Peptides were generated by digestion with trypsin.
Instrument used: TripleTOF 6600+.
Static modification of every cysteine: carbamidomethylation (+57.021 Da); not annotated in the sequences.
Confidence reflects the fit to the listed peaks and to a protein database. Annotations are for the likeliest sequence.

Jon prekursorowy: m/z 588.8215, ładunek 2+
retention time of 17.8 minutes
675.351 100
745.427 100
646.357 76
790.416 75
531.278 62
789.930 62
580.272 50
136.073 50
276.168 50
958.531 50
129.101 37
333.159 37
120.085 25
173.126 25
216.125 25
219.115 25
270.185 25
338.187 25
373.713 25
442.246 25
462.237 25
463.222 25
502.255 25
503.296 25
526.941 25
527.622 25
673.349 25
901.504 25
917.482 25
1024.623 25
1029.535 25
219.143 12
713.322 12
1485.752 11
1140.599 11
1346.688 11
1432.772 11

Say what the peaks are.
276.168 y2 +TR, 462.237 y4 +AD, 646.357 y6 +IA, 745.427 y7 +V, 901.504 y9 +GV, 958.531 y10 +G, 219.115 b2 +FA, 333.159 b4 +GG

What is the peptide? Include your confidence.
FAGGVVIAADTR
Confidence: almost certain
Close rivals: none found

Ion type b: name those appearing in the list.
b2 and b4.